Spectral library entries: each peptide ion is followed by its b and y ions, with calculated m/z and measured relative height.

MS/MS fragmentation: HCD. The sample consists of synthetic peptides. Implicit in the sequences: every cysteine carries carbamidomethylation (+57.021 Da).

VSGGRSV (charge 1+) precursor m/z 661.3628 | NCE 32
187.108 4 b2
205.118 4 y2
301.151 4 b4
361.219 2 y3
418.241 2 y4
457.252 33 b5
475.262 7 y5
544.284 12 b6
562.294 100 y6

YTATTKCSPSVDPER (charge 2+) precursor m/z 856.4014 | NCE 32
175.119 11 y1
265.118 8 b2
336.155 3 b3
401.214 100 y3
437.203 6 b4
516.241 7 y4
538.251 3 b5
587.780 5 y10 2+
638.304 4 y11 2+
688.827 6 y12 2+
702.342 3 y6
724.346 12 y13 2+
774.870 12 y14 2+
799.394 25 y7
826.376 7 b7
886.427 23 y8
913.408 7 b8
1046.457 50 y9
1174.552 16 y10
1275.600 15 y11
1311.589 21 b12
1376.647 6 y12
1447.685 6 y13

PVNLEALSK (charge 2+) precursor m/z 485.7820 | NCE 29
147.113 8 y1
197.128 39 b2
234.145 15 y2
311.171 16 b3
347.229 6 y3
418.266 12 y4
424.255 4 b4
547.309 14 y5
553.298 4 b5
624.335 8 b6
660.393 15 y6
737.419 2 b7
774.436 100 y7
873.504 36 y8

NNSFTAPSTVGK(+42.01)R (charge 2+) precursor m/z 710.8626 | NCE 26
175.119 1 y1
229.093 19 b2
316.125 13 b3
393.727 4 y7 2+
402.246 9 y3
501.314 2 y4
564.241 4 b5
602.362 2 y5
635.278 5 b6
689.394 3 y6
786.447 100 y7
857.484 34 y8
958.532 58 y9
1105.600 22 y10
1192.632 15 y11

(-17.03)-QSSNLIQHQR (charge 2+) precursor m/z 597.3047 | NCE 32
175.119 16 y1
199.071 2 b2
286.103 4 b3
303.178 28 y2
341.193 5 y5 2+
397.735 9 y6 2+
400.146 64 b4
440.236 53 y3
454.757 5 y7 2+
498.273 7 y8 2+
513.230 78 b5
568.295 100 y4
626.314 7 b6
681.379 61 y5
794.463 13 y6
891.432 3 b8
908.506 3 y7
1019.490 2 b9

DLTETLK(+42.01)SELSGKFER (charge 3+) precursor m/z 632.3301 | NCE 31
175.119 9 y1
229.118 45 b2
304.162 2 y2
318.677 2 y5 2+
330.166 13 b3
362.193 7 y6 2+
418.735 6 y7 2+
451.230 16 y3
483.256 2 y8 2+
526.772 25 y9 2+
579.325 5 y4
611.825 75 y10 2+
636.346 24 y5
668.367 45 y11 2+
718.891 100 y12 2+
723.378 42 y6
783.412 41 y13 2+
833.936 93 y14 2+
836.462 30 y7
965.505 21 y8
1052.537 75 y9
1222.643 27 y10
1335.727 5 y11

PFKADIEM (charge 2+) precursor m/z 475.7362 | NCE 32
150.058 100 y1
245.128 18 b2
279.101 5 y2
280.147 21 b5 2+
336.689 10 b6 2+
373.223 16 b3
401.211 9 b7 2+
444.261 12 b4
559.287 51 b5
578.249 1 y5
672.372 21 b6
706.344 13 y6
801.414 15 b7
853.412 15 y7

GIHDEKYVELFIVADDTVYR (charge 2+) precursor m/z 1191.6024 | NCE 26
175.119 10 y1
308.172 24 b3
338.182 8 y2
423.199 59 b4
538.298 49 y4
552.241 66 b5
653.325 45 y5
680.336 83 b6
768.352 24 y6
839.389 80 y7
843.400 56 b7
938.458 80 y8
942.468 100 b8
980.507 12 y16 2+
1038.020 8 y17 2+
1051.542 66 y9
1071.510 44 b9
1106.550 92 y18 2+
1184.595 65 b10
1198.610 67 y10
1311.694 65 y11
1331.663 51 b11
1440.737 60 y12
1444.747 35 b12
1539.805 36 y13
1543.816 34 b13
1702.869 35 y14